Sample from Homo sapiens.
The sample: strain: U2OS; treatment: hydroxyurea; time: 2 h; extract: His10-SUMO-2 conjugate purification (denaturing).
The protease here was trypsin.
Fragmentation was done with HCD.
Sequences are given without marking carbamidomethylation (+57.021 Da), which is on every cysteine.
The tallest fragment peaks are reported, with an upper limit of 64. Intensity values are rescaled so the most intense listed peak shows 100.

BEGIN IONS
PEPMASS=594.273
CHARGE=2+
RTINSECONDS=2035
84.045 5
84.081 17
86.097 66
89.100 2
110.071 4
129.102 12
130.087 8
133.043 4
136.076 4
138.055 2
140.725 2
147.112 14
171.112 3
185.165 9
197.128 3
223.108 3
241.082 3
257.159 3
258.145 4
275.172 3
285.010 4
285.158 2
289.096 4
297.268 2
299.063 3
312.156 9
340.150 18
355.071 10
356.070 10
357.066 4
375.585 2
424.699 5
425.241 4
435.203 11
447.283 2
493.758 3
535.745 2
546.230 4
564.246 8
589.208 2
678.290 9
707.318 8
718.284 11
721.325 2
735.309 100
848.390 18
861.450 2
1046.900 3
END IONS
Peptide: (pyro)-QEVIGNECQK, 0.99
Mods: cyclisation to pyroglutamate on the N-terminus; Formula: C48H78N14O19S; Bonds covered: 8 of 9; Protein match: Chromodomain-helicase-DNA-binding protein 9 (CHD9, Q3L8U1); Species: Homo sapiens; Order not fixed by the main ion series: Q1-E2
Marked peaks: 84.045 = a1, 84.081 = immonium K-NH3, 86.097 = immonium L/I, 129.102 = y1-H2O, 130.087 = y1-NH3, 133.043 = immonium C(cam), 147.112 = y1, 171.112 = int. IG, 241.082 = b2, 257.159 = y2-H2O, 258.145 = y2-NH3, 275.172 = y2, 285.158 = int. IGN, 289.096 = int. CQ, 312.156 = a3, 340.150 = b3, 424.699 = y7++, 435.203 = y3, 546.230 = y4-H2O, 564.246 = y4, 678.290 = y5, 718.284 = y6-NH3, 735.309 = y6, 848.390 = y7